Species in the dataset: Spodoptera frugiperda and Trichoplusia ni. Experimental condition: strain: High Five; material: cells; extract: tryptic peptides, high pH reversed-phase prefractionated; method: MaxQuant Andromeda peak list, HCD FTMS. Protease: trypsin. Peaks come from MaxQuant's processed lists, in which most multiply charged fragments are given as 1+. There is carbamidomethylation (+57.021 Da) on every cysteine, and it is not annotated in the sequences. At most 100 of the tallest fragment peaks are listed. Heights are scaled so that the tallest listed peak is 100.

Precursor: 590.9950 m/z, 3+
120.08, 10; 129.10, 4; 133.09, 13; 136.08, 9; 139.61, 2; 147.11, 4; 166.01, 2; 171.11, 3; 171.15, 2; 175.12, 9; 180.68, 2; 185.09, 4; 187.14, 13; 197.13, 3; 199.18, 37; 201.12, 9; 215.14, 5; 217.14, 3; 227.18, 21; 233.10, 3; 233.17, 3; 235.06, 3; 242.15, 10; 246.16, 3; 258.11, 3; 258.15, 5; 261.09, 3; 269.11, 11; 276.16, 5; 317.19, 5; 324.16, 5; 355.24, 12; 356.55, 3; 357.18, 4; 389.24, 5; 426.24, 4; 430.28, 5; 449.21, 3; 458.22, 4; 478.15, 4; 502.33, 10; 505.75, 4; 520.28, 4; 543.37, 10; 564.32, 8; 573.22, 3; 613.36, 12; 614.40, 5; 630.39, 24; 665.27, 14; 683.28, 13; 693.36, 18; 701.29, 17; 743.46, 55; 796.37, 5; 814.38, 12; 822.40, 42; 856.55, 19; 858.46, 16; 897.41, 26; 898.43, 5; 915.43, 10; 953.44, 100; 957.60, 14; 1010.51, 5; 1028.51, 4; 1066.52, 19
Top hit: MHTETTLTLIQILEK
Confidence: near certain, 99%
Theoretical neutral mass: 1769.9597 Da
Precursor mass error: +1.9 ppm
Matched intensity: 38%
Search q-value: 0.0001
Stretches of unproven order: M1-H2, T3-T6
Annotation:
  129.10 y1-H2O
  147.11 y1
  258.15 y2-H2O
  269.11 b2
  276.16 y2
  355.24 int LIQ
  389.24 y3
  449.21 b8-H2O++
  458.22 b8++
  502.33 y4
  613.36 y5-NH3
  630.39 y5
  683.28 b6-H2O
  701.29 b6
  743.46 y6
  796.37 b7-H2O
  814.38 b7
  856.55 y7
  897.41 b8-H2O
  915.43 b8
  957.60 y8
  1010.51 b9-H2O
  1028.51 b9